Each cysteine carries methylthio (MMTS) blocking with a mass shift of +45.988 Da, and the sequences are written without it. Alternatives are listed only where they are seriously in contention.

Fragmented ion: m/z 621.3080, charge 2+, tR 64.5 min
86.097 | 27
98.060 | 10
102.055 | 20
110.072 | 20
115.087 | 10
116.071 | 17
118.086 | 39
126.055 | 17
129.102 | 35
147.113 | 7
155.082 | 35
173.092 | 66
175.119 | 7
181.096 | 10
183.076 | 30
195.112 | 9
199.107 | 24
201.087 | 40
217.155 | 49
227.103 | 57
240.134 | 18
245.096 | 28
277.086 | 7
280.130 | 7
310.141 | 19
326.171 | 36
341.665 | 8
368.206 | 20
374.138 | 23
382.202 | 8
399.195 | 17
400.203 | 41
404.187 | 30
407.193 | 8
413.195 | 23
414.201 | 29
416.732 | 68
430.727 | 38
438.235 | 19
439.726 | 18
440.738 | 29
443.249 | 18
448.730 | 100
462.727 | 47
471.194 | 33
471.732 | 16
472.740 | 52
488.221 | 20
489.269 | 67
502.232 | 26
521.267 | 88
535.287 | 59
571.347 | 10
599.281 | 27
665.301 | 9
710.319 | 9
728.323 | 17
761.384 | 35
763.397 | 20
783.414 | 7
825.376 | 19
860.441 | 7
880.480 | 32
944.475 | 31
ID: EAPPM[Oxidation]EKPEVV
Estimated confidence: highly likely, 95%
Alternatives: EAPP[Oxidation]MEKPEVV - less likely, 5%
Mods: oxidation on M5; Monoisotopic mass: 1240.6009 Da; Precursor mass error: +0.4 ppm; Bonds covered: 6 of 10; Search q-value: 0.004; From protein: Small ribosomal subunit protein uS19 (RPS15, P62841); Order not shown by the fragments: E1-A2, P4-E6, P8-E9
Annotated peaks (top candidate):
86.097 | 27 <?>
98.060 | 10 <?>
102.055 | 20 <a(1)>
110.072 | 20 <?>
115.087 | 10 <?>
116.071 | 17 <?>
118.086 | 39 <y(1)>
126.055 | 17 <?>
129.102 | 35 <?>
147.113 | 7 <?>
155.082 | 35 <?>
173.092 | 66 <a(2)>
175.119 | 7 <?>
181.096 | 10 <?>
183.076 | 30 <b(2)-H2O>
195.112 | 9 <?>
199.107 | 24 <?>
201.087 | 40 <b(2)>
217.155 | 49 <y(2)>
227.103 | 57 <?>
240.134 | 18 <?>
245.096 | 28 <?>
277.086 | 7 <?>
280.130 | 7 <b(3)-H2O>
310.141 | 19 <?>
326.171 | 36 <int. PEV>
341.665 | 8 <?>
368.206 | 20 <?>
374.138 | 23 <int. PM[Oxidation]E>
382.202 | 8 <?>
399.195 | 17 <?>
400.203 | 41 <?>
404.187 | 30 <?>
407.193 | 8 <?>
413.195 | 23 <?>
414.201 | 29 <?>
416.732 | 68 <?>
430.727 | 38 <?>
438.235 | 19 <?>
439.726 | 18 <?>
440.738 | 29 <?>
443.249 | 18 <y(4)>
448.730 | 100 <?>
462.727 | 47 <?>
471.194 | 33 <int. PPM[Oxidation]E>
471.732 | 16 <?>
472.740 | 52 <y(8)++>
488.221 | 20 <?>
489.269 | 67 <y(9)-CH4SO++>
502.232 | 26 <int. PM[Oxidation]EK>
521.267 | 88 <y(9)++>
535.287 | 59 <?>
571.347 | 10 <y(5)>
599.281 | 27 <?>
665.301 | 9 <?>
710.319 | 9 <?>
728.323 | 17 <int. PM[Oxidation]EKPE>
761.384 | 35 <?>
763.397 | 20 <?>
783.414 | 7 <?>
825.376 | 19 <?>
860.441 | 7 <?>
880.480 | 32 <y(8)-CH4SO>
944.475 | 31 <y(8)>

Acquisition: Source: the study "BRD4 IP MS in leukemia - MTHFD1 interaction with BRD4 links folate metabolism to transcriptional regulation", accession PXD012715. The sample material stems from Homo sapiens. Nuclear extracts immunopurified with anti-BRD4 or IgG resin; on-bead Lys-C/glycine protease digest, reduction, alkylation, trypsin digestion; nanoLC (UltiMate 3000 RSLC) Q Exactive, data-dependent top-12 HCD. The sample: material: nuclear extract of leukemia cells; treatment: anti-BRD4 pull-down; extract: BRD4 immunopurification, on-bead digest. Protease for the digest: trypsin. Tandem mass spectra were obtained on Q Exactive by means of HCD fragmentation.